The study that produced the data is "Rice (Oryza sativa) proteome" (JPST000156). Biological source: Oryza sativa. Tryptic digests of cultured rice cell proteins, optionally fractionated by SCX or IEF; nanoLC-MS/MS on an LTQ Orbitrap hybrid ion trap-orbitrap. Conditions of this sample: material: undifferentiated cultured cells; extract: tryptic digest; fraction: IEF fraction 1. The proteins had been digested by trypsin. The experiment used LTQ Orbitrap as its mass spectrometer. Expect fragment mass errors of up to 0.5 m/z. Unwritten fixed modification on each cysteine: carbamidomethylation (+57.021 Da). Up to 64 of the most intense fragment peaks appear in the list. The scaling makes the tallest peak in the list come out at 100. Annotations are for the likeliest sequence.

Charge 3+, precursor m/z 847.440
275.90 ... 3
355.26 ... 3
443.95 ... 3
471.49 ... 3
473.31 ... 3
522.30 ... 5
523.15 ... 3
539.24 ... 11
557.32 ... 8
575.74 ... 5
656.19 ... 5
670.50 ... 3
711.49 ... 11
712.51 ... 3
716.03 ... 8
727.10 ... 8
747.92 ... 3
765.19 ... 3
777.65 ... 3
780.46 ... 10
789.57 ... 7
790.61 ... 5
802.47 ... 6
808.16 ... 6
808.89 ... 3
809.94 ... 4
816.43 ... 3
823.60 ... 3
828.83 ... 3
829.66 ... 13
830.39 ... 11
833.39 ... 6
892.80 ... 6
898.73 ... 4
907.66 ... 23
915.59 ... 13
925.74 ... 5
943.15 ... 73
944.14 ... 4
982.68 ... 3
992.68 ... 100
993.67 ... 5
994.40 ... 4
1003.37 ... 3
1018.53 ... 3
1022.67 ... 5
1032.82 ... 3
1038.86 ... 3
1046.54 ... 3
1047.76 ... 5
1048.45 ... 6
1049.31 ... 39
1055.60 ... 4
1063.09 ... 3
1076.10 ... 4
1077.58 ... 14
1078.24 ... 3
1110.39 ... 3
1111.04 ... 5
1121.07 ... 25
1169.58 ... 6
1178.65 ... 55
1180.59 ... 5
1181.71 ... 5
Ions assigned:
* 539.24 = b6-18 or y15^3
* 557.32 = b6
* 711.49 = y7
* 712.51 = y7 M+1
* 716.03 = y13^2
* 727.10 = b8 or b15-18^2
* 780.46 = y23-18^3 or y23-17^3
* 907.66 = y17^2
* 915.59 = b18^2
* 943.15 = y18^2
* 992.68 = y19^2
* 1049.31 = y20^2
* 1077.58 = y21^2
* 1121.07 = y22^2
* 1178.65 = y23^2
Top hit: ALDSGIVAQAALDVFTKEPPAPDSK
How sure: 90%
Mods: none
Explained intensity: 65%
Backbone bonds with an ion: 9 of 24
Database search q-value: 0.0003
Neutral mass: 2539.298 Da